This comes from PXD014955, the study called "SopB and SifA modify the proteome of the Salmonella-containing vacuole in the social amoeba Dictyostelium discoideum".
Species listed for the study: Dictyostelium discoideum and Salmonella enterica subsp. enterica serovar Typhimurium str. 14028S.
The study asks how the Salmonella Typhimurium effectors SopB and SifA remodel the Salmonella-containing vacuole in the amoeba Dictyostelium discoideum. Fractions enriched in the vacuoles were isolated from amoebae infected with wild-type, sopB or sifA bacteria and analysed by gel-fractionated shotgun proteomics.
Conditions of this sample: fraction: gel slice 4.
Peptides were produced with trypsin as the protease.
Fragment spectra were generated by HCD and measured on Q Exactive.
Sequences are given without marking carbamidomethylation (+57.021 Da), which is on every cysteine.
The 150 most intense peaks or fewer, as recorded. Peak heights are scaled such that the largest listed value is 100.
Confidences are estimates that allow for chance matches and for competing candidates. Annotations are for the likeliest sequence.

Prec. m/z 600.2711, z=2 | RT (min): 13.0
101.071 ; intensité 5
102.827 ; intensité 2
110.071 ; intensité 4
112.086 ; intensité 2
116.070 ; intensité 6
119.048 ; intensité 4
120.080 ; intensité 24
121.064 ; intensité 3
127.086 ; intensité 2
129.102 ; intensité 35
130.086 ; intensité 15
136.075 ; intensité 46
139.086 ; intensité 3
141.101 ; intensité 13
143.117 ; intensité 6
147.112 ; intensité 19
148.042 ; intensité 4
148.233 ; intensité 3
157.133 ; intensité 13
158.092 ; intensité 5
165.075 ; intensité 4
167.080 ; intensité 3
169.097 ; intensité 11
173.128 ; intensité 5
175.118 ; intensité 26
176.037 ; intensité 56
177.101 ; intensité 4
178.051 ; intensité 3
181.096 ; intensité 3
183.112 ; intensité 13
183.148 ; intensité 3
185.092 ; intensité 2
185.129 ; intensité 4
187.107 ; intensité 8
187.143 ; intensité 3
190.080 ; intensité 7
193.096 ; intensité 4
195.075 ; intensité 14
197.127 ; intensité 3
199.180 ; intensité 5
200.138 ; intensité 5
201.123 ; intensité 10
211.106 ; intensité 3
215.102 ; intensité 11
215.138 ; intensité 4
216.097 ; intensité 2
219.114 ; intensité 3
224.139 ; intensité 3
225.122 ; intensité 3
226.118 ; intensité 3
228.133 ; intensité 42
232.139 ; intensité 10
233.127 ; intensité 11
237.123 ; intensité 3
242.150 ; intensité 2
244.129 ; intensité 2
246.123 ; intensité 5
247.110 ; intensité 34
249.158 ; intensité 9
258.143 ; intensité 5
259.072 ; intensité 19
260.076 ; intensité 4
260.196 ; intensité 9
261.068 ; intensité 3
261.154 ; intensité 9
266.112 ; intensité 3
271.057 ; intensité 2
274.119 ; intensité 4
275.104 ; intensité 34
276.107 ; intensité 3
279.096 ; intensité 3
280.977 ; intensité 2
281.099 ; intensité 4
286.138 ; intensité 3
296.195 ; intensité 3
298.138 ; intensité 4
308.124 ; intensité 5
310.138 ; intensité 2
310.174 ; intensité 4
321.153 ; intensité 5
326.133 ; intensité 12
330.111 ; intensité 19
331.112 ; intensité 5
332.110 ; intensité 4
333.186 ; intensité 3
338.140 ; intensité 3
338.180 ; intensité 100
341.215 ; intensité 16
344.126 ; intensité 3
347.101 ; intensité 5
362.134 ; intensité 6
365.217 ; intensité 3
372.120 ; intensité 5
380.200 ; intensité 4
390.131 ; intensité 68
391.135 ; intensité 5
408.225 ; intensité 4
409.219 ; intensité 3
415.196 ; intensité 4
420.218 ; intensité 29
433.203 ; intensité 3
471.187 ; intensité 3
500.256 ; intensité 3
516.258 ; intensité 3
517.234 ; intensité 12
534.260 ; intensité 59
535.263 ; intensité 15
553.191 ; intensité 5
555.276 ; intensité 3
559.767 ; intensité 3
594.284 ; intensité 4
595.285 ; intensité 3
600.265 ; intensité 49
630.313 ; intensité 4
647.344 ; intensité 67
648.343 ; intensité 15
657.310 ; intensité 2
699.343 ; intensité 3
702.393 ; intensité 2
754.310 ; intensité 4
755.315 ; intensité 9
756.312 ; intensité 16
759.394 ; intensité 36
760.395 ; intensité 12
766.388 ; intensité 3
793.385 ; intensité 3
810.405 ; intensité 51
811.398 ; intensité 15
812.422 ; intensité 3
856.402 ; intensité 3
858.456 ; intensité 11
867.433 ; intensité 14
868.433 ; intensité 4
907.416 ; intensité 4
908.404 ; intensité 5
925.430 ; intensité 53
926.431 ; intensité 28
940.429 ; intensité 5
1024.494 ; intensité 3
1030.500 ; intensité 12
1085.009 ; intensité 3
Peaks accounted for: 112.086 = imm(R-NH3), 136.075 = imm(Y), 148.042 = a1, 158.092 = y1-NH3, 175.118 = y1, 176.037 = b1, 187.107 = int. VD-CO, 200.138 = int. LN-CO, 211.106 = b2-CH4SO, 215.102 = int. VD, 228.133 = int. LN, 232.139 = y2, 247.110 = a2, 275.104 = b2, 276.107 = b2 13C, 279.096 = int. DY, 326.133 = b3-CH4SO, 333.186 = y3, 362.134 = a3, 372.120 = b3-H2O, 390.131 = b3, 391.135 = b3 13C, 420.218 = y4, 517.234 = y5-NH3, 534.260 = y5, 535.263 = y5 13C, 553.191 = b4, 600.265 = parent++, 630.313 = y6-NH3, 647.344 = y6, 648.343 = y6 13C, 793.385 = y7-NH3, 810.405 = y7, 907.416 = y8-H2O, 908.404 = y8-NH3, 925.430 = y8, 926.431 = y8 13C, 1024.494 = y9
Suggested sequence: [Formyl]-M[Oxidation]VDYLNSTGR
Conf.: 90%
Modified residues: formylation on the N-terminus and oxidation on M1
Monoisotopic mass: 1198.5288 Da
Error: -1.0 ppm
Cleavages seen: 9 of 9
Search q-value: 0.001
Species: Dictyostelium discoideum
Neutral mass: 1198.528 Da
Residues the ladder does not order: none